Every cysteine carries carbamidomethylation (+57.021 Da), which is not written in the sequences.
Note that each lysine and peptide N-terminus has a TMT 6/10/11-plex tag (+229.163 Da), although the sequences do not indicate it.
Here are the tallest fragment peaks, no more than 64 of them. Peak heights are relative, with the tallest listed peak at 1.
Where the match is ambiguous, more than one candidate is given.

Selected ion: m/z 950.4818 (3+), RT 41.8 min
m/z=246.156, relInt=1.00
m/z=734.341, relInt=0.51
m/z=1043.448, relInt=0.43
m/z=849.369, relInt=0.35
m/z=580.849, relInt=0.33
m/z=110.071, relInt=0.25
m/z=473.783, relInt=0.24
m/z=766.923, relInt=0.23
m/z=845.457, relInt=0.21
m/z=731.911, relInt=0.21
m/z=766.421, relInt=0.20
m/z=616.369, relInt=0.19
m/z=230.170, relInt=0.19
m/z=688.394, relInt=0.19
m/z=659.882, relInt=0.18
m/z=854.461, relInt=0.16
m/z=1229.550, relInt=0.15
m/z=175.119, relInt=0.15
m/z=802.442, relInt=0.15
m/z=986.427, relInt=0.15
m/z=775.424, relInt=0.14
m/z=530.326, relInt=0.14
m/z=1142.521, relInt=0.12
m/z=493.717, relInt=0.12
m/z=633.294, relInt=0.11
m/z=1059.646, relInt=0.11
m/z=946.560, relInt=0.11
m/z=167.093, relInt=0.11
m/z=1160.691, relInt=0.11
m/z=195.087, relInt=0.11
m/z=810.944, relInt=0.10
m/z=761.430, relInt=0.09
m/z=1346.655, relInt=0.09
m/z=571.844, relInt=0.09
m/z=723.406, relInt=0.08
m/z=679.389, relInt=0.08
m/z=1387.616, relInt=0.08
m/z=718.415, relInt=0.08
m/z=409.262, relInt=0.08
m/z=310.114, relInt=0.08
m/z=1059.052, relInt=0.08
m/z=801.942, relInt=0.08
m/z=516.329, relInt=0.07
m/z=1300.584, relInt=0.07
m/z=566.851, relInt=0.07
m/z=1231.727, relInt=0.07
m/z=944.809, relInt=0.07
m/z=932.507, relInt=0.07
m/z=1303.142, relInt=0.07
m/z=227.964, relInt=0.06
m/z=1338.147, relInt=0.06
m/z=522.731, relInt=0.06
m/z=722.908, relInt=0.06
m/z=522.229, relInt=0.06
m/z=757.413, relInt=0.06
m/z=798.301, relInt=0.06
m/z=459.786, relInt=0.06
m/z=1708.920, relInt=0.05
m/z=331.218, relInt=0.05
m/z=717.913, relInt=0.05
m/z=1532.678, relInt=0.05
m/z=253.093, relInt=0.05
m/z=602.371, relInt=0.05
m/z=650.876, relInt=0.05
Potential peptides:
* TKEELTASGSSASVGHDTSANDAR (confident)
Mods: only the fixed ones
Formula: C110[13C]8H195N33[15N]2O46
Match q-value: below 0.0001
Protein's organism: Drosophila melanogaster
Fragment matches:
mz,ion
175.119,y1
246.156,y2
633.294,y6
734.341,y7
849.369,y8
986.427,y9
493.717,y9^2
1043.448,y10
522.229,y10^2
1142.521,y11
1229.550,y12
1300.584,y13
1387.616,y14
331.218,b1
409.262,b3^2
946.560,b4
473.783,b4^2
1059.646,b5
530.326,b5^2
1160.691,b6
580.849,b6^2
1231.727,b7
616.369,b7^2
659.882,b8^2
688.394,b9^2
731.911,b10^2
775.424,b11^2
810.944,b12^2
854.461,b13^2
932.507,b15^2
571.844,b6-H2O^2
650.876,b8-H2O^2
679.389,b9-H2O^2
722.908,b10-H2O^2
766.421,b11-H2O^2
801.942,b12-H2O^2
845.457,b13-H2O^2
944.809,p-NH3^3
167.093,int(GH-CO)
195.087,int(GH)
253.093,int(HD)
310.114,int(GHD)
110.071,imm H
230.170,cleaved tag
522.731,y10^2 iso1
723.406,b10-H2O^2 iso1
766.923,b11-H2O^2 iso1
802.442,b12-H2O^2 iso1

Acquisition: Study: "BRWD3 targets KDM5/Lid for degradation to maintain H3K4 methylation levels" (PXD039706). Organism of origin: Drosophila melanogaster. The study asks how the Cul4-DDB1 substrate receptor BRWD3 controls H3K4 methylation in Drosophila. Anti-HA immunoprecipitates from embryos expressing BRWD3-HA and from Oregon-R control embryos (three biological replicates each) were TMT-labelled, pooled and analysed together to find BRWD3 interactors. Sample conditions: material: embryos; time: 18-24 h after egg laying; extract: anti-HA immunoprecipitation; mixed conditions: BRWD3-HA IP and Oregon-R control IP, 3 replicates each. Proteins were subjected to digestion with trypsin. Recorded with HCD fragmentation (instrument: Orbitrap Fusion).